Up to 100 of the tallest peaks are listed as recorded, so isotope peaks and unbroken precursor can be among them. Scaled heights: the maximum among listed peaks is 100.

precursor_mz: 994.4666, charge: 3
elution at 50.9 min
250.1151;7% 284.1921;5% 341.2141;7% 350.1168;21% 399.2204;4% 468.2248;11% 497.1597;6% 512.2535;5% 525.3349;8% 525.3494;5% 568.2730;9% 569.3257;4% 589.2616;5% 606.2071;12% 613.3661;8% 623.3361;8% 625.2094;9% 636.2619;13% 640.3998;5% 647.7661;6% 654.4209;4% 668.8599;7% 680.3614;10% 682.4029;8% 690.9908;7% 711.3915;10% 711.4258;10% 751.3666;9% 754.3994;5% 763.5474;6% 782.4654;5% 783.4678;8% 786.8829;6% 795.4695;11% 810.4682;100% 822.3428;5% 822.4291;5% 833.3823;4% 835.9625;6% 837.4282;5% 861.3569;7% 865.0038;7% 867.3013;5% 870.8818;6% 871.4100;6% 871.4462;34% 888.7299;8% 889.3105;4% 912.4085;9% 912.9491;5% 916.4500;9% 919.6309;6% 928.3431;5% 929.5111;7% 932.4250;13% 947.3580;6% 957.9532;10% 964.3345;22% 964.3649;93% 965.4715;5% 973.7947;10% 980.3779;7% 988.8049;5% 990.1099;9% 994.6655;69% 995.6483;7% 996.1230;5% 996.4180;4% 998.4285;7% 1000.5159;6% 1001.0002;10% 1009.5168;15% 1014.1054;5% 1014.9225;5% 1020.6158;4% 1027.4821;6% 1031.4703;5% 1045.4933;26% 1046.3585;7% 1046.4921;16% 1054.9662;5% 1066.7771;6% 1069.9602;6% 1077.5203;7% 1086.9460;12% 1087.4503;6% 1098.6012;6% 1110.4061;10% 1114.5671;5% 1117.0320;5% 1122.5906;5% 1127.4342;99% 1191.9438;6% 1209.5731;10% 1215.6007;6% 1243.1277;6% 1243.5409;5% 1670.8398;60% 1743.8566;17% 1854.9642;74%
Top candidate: VALLQDGIPLNDSGNYAIYPNQQM(ox)DSE
Probability correct: 90%
Modified residues: oxidation on M24
Formula: C128H197N33O47S
Explained intensity: 42%
Backbone bonds with an ion: 11 of 26
Protein match: TonB-dependent receptor (CCNA_00210, A0A0H3C4Q2)
Protein positions: 111-137
Protein's organism: Caulobacter vibrioides
Termini: one end was not made by the enzyme
Residues the ladder does not order: V1-L3, L4-Q5, D6-I8, P9-L10, N11-Y16, A17-I18, N21-Q22, D25-E27
Fragment matches: 810.47 [b8]; 1127.43 [y9]; 964.36 [y8]; 1854.96 [b18]; 1670.84 [b16]; 350.12 [y3]; 680.36 [b7-NH3]; 1110.41 [y9-NH3]; 625.21 [y5]; 623.34 [b6-NH3]; 525.33 [b5]; 947.36 [y8-NH3]; 497.16 [y4]; 867.30 [y7]; 284.19 [b3]; 988.80 [prec-NH3+++]; 1020.62 [b10]

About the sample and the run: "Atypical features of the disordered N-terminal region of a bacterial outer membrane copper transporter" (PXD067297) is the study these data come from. Material from Caulobacter vibrioides NA1000 was analysed. The sample: strain: NA1000; medium: PYE. Peptides were produced with trypsin as the protease. MS used: timsTOF Pro.